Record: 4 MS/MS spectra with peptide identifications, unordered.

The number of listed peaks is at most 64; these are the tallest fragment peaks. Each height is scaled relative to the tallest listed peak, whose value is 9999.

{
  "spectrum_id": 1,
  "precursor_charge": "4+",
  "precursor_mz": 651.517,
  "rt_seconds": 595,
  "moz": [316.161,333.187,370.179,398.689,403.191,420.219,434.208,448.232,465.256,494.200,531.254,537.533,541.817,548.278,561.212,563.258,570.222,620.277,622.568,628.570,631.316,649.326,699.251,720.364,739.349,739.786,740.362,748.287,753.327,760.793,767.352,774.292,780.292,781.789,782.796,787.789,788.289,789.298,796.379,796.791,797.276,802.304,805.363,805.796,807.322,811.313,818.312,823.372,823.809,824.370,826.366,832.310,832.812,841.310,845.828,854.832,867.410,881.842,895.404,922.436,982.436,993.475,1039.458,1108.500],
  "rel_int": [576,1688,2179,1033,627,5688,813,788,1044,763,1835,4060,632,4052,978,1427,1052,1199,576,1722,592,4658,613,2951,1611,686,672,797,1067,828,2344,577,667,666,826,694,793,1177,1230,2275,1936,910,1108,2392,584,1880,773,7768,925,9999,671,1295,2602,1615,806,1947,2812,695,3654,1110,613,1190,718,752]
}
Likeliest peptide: AGYRDGFGASGSCEVDAVCATQSGTR plus a calcium ion in place of two protons (+37.947 Da), site not determined (0.90)
Fragment matches:
b(8)+: 824.37
y(8)+: 823.37
y(4)+: 420.22
y(6)+: 649.33
y(5)+: 548.28
b(9)+: 895.40
y(7)+: 720.36
a(9)+: 867.41
b(16)++: 805.80
b(7)+: 767.35
b(16)-H2O++: 796.79
y(17)++: 854.83
b(16)-NH3++: 797.28
y(16)++: 811.31
y(5)-NH3+: 531.25
y(3)+: 333.19
b(17)++: 841.31
a(7)+: 739.35
b(5)+: 563.26
b(17)-H2O++: 832.31
b(6)+: 620.28
y(10)+: 993.48
y(9)+: 922.44
y(8)-H2O+: 805.36
y(16)-H2O++: 802.30
y(15)++: 782.80
y(17)-H2O++: 845.83
b(15)++: 748.29
b(4)+: 448.23
y(11)+: 1108.50
b(11)+: 1039.46
b(18)-H2O++: 881.84
y(4)-NH3+: 403.19
b(10)+: 982.44
y(6)-H2O+: 631.32
y(15)-NH3++: 774.29
y(3)-NH3+: 316.16

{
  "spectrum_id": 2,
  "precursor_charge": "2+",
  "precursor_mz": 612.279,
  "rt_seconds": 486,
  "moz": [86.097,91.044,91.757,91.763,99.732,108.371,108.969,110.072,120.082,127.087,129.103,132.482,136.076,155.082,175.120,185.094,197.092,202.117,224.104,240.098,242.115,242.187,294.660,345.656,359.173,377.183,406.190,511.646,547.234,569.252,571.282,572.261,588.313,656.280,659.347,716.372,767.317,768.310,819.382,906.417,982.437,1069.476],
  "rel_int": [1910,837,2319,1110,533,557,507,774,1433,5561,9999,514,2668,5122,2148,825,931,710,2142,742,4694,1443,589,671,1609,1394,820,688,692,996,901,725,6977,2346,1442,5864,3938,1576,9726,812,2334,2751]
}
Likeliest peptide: GPSYCGAPTSQR (0.99)
Matched intensity: 56%
Fragment matches:
y(8)+: 819.38
y(5)+: 588.31
y(7)+: 716.37
a(2)+: 127.09
b(2)+: 155.08
b(3)+: 242.12
y(10)+: 1069.48
immonium Y: 136.08
y(9)+: 982.44
y(1)+: 175.12
b(3)-H2O+: 224.10
y(6)+: 659.35
y(5)-NH3+: 571.28
int PS: 185.09

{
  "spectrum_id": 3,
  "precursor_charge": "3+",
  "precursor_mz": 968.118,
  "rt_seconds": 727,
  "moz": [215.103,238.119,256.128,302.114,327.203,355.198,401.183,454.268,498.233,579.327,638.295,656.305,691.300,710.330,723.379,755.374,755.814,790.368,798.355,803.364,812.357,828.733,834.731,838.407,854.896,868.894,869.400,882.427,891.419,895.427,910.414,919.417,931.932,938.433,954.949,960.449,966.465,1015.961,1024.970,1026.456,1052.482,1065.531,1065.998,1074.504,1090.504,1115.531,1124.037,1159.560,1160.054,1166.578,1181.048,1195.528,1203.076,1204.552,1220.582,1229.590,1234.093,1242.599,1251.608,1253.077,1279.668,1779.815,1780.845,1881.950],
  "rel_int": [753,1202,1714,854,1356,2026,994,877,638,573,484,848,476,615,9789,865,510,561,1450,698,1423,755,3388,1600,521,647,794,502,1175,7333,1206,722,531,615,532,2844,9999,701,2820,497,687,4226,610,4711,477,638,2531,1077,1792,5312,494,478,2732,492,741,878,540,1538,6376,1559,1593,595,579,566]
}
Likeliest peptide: VDWPSAVVEGGSSGSGLLTVAGDGSYQLR and a calcium ion in place of two protons (+37.947 Da), position not fixed by the fragments (0.90)
Fragment matches:
y(9)+: 966.47
y(6)+: 723.38
y(8)+: 895.43
y(26)++: 1251.61
y(11)+: 1166.58
y(22)++: 1074.50
y(10)+: 1065.53
y(26)+++: 834.73
y(21)++: 1024.97
y(25)++: 1203.08
y(23)++: 1124.04
int PSAV: 355.20
y(24)++ isotope: 1160.05
int PSA: 256.13
y(7)+: 838.41
y(12)+: 1279.67
y(26)-H2O++: 1242.60
int PSA-H2O: 238.12
y(24)++: 1159.56
b(3)+: 401.18
int PSAVV: 454.27
b(7)+: 755.37
int DW: 302.11
b(6)+: 656.31
b(2)+: 215.10
y(21)-H2O++: 1015.96
b(4)+: 498.23
y(23)-NH3++: 1115.53
y(22)-NH3++: 1066.00
y(4)+: 579.33
y(20)+: 1881.95
b(6)-H2O+: 638.30

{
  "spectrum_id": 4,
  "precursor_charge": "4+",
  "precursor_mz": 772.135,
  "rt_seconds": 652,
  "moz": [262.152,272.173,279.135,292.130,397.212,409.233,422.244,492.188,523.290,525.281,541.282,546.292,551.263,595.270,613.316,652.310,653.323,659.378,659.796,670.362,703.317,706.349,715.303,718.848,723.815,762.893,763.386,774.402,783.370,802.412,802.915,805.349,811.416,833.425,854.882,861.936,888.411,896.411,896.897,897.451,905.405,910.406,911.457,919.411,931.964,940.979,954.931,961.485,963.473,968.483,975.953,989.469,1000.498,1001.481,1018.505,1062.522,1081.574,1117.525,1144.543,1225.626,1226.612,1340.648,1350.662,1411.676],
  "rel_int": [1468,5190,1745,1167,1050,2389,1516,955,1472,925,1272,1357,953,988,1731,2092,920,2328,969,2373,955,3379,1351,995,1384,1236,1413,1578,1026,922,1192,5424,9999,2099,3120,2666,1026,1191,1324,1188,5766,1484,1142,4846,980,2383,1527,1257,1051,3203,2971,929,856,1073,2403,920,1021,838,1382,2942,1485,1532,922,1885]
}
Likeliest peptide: TPPAGVFYQGWSATPIAN(+0.98)GSLGHDIHHPR at M+1 (0.90)
Matched intensity: 57%
Fragment matches:
y(15)++: 811.42
y(2)+: 272.17
y(13)++: 706.35
y(8)+: 968.48
y(11)+: 1225.63
y(16)++: 861.94
b(10)+: 1018.51
y(3)+: 409.23
y(18)++: 940.98
b(7)+: 670.36
y(5)+: 659.38
b(8)+: 833.43
y(13)+: 1411.68
y(11)++: 613.32
y(6)+: 774.40
y(12)+: 1340.65
int PPAGV: 422.24
b(6)+: 523.29
y(4)+: 546.29
y(9)++: 541.28
b(9)+: 961.49
y(14)++: 762.89
y(15)-NH3++: 802.92
y(17)++: 897.45
int YQ: 292.13
y(7)+: 911.46
b(10)-NH3+: 1001.48
int PIAN(+0.98): 397.21
y(9)+: 1081.57
y(18)-H2O++: 931.96
y(15)-H2O++: 802.41
y(25)-H2O++: 1350.66
y(20)++: 1062.52
b(10)-H2O+: 1000.50

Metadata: The digest was prepared with trypsin. Precursors were fragmented using HCD; instrument: Q Exactive.